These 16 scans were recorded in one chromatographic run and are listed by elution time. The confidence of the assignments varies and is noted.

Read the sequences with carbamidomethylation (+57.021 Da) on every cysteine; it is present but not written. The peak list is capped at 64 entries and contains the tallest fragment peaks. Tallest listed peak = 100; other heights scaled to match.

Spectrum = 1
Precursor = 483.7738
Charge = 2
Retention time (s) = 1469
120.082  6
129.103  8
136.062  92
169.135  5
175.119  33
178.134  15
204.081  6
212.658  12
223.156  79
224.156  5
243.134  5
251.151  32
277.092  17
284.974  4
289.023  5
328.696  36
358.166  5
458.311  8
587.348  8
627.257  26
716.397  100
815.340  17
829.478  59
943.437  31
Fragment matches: {"y1": 175.12, "a2": 223.16, "internal-IE": 243.13, "b2": 251.15, "y4": 458.31, "y5": 587.35, "y6": 716.40, "y7": 829.48}
Likeliest peptide: HIEEVLAR
Estimated confidence: 0.99
Next best: none close
Calculated monoisotopic mass: 965.5294 Da | Precursor error: +3.7 ppm | Bonds covered: 5 of 7 | Neutral mass: 965.533 Da

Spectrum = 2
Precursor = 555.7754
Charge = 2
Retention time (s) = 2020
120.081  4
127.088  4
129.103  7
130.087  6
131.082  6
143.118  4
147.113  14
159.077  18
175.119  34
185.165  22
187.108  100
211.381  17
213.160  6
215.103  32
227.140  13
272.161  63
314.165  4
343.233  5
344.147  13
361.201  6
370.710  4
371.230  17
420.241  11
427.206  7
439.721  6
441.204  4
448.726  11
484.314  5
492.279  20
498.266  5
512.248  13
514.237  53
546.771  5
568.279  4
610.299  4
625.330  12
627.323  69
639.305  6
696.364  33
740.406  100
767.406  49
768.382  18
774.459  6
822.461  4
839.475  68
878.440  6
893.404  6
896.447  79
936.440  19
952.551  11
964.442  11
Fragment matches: none made
Likeliest peptide: not identified
Neutral mass: 1109.536 Da

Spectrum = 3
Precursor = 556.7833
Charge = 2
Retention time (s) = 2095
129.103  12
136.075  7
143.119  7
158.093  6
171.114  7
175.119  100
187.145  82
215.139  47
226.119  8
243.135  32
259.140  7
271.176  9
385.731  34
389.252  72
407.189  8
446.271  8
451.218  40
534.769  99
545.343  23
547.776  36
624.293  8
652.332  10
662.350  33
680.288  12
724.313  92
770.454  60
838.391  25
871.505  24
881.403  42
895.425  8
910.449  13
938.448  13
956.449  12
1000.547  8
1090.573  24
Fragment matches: none made
Likeliest peptide: no confident match
Neutral mass: 1111.552 Da

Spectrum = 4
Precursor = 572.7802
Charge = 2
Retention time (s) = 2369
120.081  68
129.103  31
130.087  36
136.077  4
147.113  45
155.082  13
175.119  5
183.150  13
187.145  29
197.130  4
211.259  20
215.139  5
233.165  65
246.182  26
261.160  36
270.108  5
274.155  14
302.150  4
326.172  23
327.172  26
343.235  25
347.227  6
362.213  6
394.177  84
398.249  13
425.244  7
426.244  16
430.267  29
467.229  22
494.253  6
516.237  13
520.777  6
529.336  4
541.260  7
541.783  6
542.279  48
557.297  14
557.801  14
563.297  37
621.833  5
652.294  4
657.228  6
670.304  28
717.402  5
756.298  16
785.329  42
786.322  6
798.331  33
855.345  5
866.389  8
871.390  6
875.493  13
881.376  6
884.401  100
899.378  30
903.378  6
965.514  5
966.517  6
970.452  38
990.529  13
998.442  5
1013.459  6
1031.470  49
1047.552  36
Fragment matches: {"immonium F": 120.08, "y1-H2O": 129.10, "y1-NH3": 130.09, "y1": 147.11, "a2": 233.17, "y2": 246.18, "b2": 261.16, "y3": 347.23, "y9^2": 516.24, "y5": 541.26, "y6-H2O": 652.29, "y6": 670.30, "y7": 785.33, "b7": 798.33, "y8-H2O": 866.39, "y8": 884.40, "b8": 899.38, "a9": 970.45, "b9": 998.44, "y9-H2O": 1013.46, "y9": 1031.47}
Likeliest peptide: LFVDEGDTVK, carrying a sodium ion in place of a proton (+21.982 Da) at an undetermined site
Estimated confidence: 0.90
Next best: none close
Neutral mass: 1143.546 Da

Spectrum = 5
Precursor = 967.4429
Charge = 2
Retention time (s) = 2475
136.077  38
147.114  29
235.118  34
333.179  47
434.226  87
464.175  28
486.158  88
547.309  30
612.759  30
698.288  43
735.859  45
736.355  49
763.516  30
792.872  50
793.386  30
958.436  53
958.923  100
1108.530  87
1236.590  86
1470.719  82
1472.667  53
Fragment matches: none made
Likeliest peptide: none found
Neutral mass: 1932.871 Da

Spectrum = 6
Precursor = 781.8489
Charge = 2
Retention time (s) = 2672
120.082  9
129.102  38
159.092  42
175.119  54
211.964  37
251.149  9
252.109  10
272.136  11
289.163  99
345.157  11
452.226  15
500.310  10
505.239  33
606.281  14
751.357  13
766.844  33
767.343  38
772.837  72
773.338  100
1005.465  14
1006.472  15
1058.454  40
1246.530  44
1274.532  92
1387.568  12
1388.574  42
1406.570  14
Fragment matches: none made
Likeliest peptide: unassigned
Neutral mass: 1561.683 Da

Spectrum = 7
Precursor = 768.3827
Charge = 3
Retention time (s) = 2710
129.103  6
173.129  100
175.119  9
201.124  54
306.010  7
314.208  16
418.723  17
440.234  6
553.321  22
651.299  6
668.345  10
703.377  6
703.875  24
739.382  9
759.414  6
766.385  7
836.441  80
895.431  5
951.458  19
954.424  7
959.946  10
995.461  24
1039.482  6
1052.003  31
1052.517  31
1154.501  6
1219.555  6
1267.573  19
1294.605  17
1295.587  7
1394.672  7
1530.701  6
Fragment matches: {"a2": 173.13, "y1": 175.12, "b2": 201.12, "b3": 314.21, "y7^2": 418.72, "y3": 440.23, "y4": 553.32, "y5": 668.35, "y6": 739.38, "y7": 836.44, "y16^2": 895.43, "y8": 951.46, "y17^2": 959.95, "y18^2": 995.46, "y19^2": 1052.00, "y11": 1294.61, "y13": 1530.70}
Likeliest peptide: TVLAESATHVDDIDPADIQHR
Estimated confidence: 0.99
Next best: none close
Calculated monoisotopic mass: 2302.1190 Da | Precursor error: +3.2 ppm | Bonds covered: 13 of 20 | Neutral mass: 2302.126 Da

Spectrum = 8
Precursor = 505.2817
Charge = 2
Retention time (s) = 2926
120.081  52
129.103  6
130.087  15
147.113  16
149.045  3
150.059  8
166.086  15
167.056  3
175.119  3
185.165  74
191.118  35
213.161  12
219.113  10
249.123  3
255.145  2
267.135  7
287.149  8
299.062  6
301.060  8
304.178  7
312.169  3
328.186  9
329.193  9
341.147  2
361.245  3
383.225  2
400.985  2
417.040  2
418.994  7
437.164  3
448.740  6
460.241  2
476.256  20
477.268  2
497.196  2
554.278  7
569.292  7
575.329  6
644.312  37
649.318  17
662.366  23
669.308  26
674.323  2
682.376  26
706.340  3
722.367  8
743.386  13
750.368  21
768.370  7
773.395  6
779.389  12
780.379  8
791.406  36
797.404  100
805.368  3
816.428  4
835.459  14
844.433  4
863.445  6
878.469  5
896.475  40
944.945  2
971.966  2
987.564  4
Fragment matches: {"y1-H2O": 129.10, "y1-NH3": 130.09, "y1": 147.11, "a2": 185.17, "b2": 213.16, "b3": 328.19, "y3": 361.25, "internal-DLAD[Cation:Na]": 437.16, "y8^2": 448.74, "y5": 569.29, "b6": 649.32, "y6": 682.38, "a7": 722.37, "b7": 750.37, "y7-H2O": 779.39, "y7-NH3": 780.38, "y7": 797.40, "a8": 835.46, "b8": 863.45, "y8-H2O": 878.47, "y8": 896.48}
Likeliest peptide: LVDLADTIK and a sodium ion in place of a proton (+21.982 Da), position not fixed by the fragments
Estimated confidence: 0.90
Next best: none close
Neutral mass: 1008.549 Da

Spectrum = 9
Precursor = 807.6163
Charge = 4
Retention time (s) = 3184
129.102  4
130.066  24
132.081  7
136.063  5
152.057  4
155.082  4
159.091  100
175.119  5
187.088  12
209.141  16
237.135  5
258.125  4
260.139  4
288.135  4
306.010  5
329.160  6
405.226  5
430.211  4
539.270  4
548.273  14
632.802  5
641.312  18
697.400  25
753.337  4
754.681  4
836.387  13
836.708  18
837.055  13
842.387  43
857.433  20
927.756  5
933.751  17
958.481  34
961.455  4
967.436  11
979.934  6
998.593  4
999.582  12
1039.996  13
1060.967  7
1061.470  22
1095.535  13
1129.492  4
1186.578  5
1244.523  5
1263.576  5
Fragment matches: {"internal-PG": 155.08, "immonium W": 159.09, "y1": 175.12, "internal-AW": 258.13, "internal-WT-CO": 260.14, "internal-WT": 288.14, "b3": 329.16, "internal-PGLH": 405.23, "b4": 430.21, "y10-H2O^2": 539.27, "y10^2": 548.27, "y11-NH3^2": 632.80, "y11^2": 641.31, "y7": 697.40, "y19^3": 753.34, "y22^3": 842.39, "y8": 857.43, "y9": 958.48, "y18^2": 1060.97, "y10": 1095.54, "y19^2": 1129.49}
Likeliest peptide: AAWTSADPGLHYNTTMNDWHTCPSAGPIR
Estimated confidence: 0.90
Next best: none close
Calculated monoisotopic mass: 3226.4349 Da | Precursor error: +0.4 ppm | Bonds covered: 11 of 28 | Neutral mass: 3226.436 Da

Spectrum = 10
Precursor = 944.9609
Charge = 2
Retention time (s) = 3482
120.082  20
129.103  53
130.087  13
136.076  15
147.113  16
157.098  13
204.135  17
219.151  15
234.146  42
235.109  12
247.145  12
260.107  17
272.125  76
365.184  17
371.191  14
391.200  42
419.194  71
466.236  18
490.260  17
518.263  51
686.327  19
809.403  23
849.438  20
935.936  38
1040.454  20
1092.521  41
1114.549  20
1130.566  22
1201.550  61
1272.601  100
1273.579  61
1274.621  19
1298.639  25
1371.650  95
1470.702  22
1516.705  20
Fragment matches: {"immonium F": 120.08, "a2": 129.10, "y1-NH3": 130.09, "y1": 147.11, "b2": 157.10, "internal-FV-CO": 219.15, "y2": 234.15, "internal-FV": 247.15, "b3": 272.13, "y3": 365.18, "a4": 391.20, "b4": 419.19, "y4": 466.24, "b5": 518.26, "y13^2": 686.33, "y15^2": 809.40, "y8": 849.44, "b10": 1040.45, "y11": 1201.55, "y12": 1272.60, "y13": 1371.65, "y14": 1470.70}
Likeliest peptide: GVDFVVANTDAQALTMSK with a sodium ion in place of a proton (+21.982 Da); the site is not settled
Estimated confidence: 0.90
Next best: none close
Neutral mass: 1887.907 Da

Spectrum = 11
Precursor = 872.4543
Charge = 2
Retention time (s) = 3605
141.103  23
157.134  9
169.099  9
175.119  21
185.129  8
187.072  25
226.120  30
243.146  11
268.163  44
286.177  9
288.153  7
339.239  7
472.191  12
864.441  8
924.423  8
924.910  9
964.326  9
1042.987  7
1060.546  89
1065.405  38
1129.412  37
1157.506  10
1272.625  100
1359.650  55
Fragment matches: {"a2": 157.13, "y1": 175.12, "b2": 185.13, "b3-H2O": 268.16, "b3": 286.18, "internal-TVS": 288.15, "y9": 1060.55, "y11": 1272.63, "y12": 1359.65}
Likeliest peptide: ALTVSPDPVELMQSTR
Estimated confidence: 0.90
Next best: none close
Calculated monoisotopic mass: 1742.8873 Da | Precursor error: +3.9 ppm | Bonds covered: 6 of 15 | Neutral mass: 1742.894 Da

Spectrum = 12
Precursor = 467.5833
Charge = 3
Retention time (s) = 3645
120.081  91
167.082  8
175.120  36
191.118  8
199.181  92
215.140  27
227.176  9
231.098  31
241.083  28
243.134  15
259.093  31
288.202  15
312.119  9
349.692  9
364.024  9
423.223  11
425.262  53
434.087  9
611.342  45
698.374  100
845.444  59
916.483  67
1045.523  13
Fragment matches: {"immonium F": 120.08, "y1": 175.12, "a2": 199.18, "internal-LE-CO": 215.14, "b2": 227.18, "internal-EE-CO": 231.10, "internal-EE-H2O": 241.08, "internal-LE": 243.13, "internal-EE": 259.09, "y2": 288.20, "y5^2": 349.69, "y6^2": 423.22, "y3": 425.26, "y4": 611.34, "y5": 698.37, "y6": 845.44, "y7": 916.48, "y8": 1045.52}
Likeliest peptide: LLEEAFSWHLR
Estimated confidence: 0.99
Next best: none close
Calculated monoisotopic mass: 1399.7248 Da | Precursor error: +2.3 ppm | Bonds covered: 9 of 10 | Neutral mass: 1399.728 Da

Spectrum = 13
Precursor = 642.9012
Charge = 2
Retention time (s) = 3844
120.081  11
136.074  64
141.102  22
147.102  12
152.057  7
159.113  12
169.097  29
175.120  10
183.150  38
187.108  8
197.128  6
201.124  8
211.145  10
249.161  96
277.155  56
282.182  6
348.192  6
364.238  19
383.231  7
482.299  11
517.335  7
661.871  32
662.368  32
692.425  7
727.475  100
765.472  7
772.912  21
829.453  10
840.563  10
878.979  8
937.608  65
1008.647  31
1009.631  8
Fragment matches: {"immonium Y": 136.07, "internal-AP-CO": 141.10, "internal-AP": 169.10, "internal-PL-CO": 183.15, "internal-PL": 211.15, "a2": 249.16, "b2": 277.16, "internal-APL": 282.18, "b3": 348.19, "y7^2": 364.24, "internal-PLTA": 383.23, "internal-PLTAV": 482.30, "y5": 517.34, "y7": 727.48, "y8": 840.56, "y9": 937.61, "y10": 1008.65}
Likeliest peptide: LYAPLPLTAVVK
Estimated confidence: 0.85
Next best: none close
Calculated monoisotopic mass: 1283.7853 Da | Precursor error: +2.0 ppm | Bonds covered: 5 of 11 | Neutral mass: 1283.788 Da

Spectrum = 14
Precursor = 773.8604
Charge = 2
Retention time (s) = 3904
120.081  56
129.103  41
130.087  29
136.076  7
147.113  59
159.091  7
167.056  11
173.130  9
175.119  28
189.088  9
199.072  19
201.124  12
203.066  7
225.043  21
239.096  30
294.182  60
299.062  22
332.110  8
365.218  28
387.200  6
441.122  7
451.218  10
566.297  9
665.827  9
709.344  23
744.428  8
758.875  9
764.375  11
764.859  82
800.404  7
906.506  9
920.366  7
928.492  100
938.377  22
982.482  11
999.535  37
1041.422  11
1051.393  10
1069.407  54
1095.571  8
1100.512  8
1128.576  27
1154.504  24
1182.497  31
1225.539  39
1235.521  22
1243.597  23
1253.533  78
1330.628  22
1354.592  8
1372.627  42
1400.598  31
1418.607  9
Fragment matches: {"immonium F": 120.08, "y1-H2O": 129.10, "y1-NH3": 130.09, "y1": 147.11, "internal-LS-CO": 173.13, "a2": 189.09, "b2-H2O": 199.07, "internal-LS": 201.12, "internal-SD": 203.07, "y2": 294.18, "y3": 365.22, "internal-SSDE[Cation:Na]": 441.12, "y12^2": 665.83, "y13^2": 709.34, "p-H2O^2": 764.86, "y8": 906.51, "b9-H2O": 920.37, "b9": 938.38, "a10": 1041.42, "b10-H2O": 1051.39, "b10": 1069.41, "y10": 1128.58, "a11": 1154.50, "b11": 1182.50, "a12": 1225.54, "b12-H2O": 1235.52, "y11": 1243.60, "b12": 1253.53, "y12": 1330.63, "b13": 1400.60}
Likeliest peptide: ESSDEAPLSMLAFK and a sodium ion in place of a proton (+21.982 Da), position not fixed by the fragments
Estimated confidence: 0.90
Next best: none close
Neutral mass: 1545.706 Da

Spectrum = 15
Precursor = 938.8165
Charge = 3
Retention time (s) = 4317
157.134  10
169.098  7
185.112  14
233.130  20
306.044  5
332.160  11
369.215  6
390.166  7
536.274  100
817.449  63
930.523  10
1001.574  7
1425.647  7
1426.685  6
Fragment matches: {"a2": 157.13, "internal-PA": 169.10, "internal-PYA": 332.16, "b4-H2O": 369.22, "internal-PYE": 390.17, "y4": 536.27, "y7": 817.45, "y8": 930.52, "y9": 1001.57}
Likeliest peptide: AITTPDVM[Oxidation]YASVTEGPYALPAIPYEK via the M+1 peak
Estimated confidence: 0.60
Next best: none close
Neutral mass: 2813.428 Da (M+1 peak)

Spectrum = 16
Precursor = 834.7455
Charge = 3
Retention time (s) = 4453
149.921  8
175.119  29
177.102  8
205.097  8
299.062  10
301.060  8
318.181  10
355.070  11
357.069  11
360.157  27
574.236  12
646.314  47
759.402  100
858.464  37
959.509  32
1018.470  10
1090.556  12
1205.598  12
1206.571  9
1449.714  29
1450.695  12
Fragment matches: {"y1": 175.12, "a2": 177.10, "b2": 205.10, "b3": 318.18, "y5": 646.31, "y6": 759.40, "y7": 858.46, "y8": 959.51, "b10-H2O": 1018.47, "y9": 1090.56, "y10": 1205.60}
Likeliest peptide: GFIEQGTTTTP[Oxidation]FDMTVLNELDR via the M+1 peak
Estimated confidence: 0.50
Next best: GFIEQGTTTTPFDM[Oxidation]TVLNELDR via the M+1 peak, 0.40
Too few site-determining ions to place the modification firmly.
Neutral mass: 2501.215 Da (M+1 peak)

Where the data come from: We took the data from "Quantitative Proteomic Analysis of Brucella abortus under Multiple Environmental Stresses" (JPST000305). Sample: Brucella abortus. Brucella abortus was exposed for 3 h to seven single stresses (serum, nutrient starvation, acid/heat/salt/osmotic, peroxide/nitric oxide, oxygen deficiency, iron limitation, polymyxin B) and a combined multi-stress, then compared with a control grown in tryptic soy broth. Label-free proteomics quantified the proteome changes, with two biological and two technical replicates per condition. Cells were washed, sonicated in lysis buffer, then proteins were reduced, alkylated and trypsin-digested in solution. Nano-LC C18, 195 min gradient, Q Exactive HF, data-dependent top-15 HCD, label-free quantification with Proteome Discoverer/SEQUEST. Conditions of this sample: strain: 104-M; material: cells. Digested with trypsin.